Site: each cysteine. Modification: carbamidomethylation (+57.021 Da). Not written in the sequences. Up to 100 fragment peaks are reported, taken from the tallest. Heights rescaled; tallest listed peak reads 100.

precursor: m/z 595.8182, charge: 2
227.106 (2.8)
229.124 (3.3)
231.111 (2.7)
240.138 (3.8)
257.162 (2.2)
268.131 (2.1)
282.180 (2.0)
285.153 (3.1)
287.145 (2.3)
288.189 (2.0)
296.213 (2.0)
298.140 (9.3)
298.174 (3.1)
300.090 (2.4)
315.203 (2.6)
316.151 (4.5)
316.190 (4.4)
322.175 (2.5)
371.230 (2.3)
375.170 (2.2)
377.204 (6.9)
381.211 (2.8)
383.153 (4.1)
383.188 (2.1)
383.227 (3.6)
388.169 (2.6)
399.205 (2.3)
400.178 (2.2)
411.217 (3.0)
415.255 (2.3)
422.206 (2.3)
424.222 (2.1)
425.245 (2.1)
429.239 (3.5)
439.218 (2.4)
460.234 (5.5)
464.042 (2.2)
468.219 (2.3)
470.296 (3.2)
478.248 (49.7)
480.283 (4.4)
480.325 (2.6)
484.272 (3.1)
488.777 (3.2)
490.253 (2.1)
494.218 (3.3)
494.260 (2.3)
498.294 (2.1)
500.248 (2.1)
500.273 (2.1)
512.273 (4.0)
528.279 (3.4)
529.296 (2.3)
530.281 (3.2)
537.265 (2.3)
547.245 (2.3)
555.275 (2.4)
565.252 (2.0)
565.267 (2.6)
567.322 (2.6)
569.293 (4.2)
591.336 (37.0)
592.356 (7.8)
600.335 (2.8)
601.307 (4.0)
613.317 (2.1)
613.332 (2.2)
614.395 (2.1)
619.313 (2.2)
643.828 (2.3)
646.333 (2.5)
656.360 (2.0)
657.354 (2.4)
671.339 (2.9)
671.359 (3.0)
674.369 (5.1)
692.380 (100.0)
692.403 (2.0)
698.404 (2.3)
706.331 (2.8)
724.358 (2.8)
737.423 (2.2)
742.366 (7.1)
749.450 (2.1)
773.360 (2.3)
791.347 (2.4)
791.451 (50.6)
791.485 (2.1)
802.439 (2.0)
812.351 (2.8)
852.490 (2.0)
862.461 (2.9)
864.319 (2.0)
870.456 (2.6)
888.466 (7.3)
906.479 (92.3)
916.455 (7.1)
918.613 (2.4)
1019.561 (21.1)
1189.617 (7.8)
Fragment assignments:
377.204 y3 +TEK
478.248 y4 +T
591.336 y5 +L
692.380 y6 +T
791.451 y7 +V
906.479 y8 +D
1019.561 y9 +I
285.153 b3 +GNI
400.178 b4 +D
460.234 y4-H2O
674.369 y6-H2O
888.466 y8-H2O
268.131 b3-NH3
383.153 b4-NH3
257.162 a3
298.140 DVT-H2O internal
316.151 DVT internal
415.255 VTLT internal
Leading candidate: GNIDVTLTTEK
Confidence in the match: almost certain, 99%
Elemental formula: C50H87N13O20
Precursor mass error: +2.4 ppm
Matched intensity: 63%
Bond coverage: 7 of 10
From protein: Complement component 5 (c5, A0A8C9XJE4)
Protein positions: 1549-1559

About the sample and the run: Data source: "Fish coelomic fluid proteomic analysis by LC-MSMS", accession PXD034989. Digestion enzyme: trypsin. Measured on timsTOF Pro.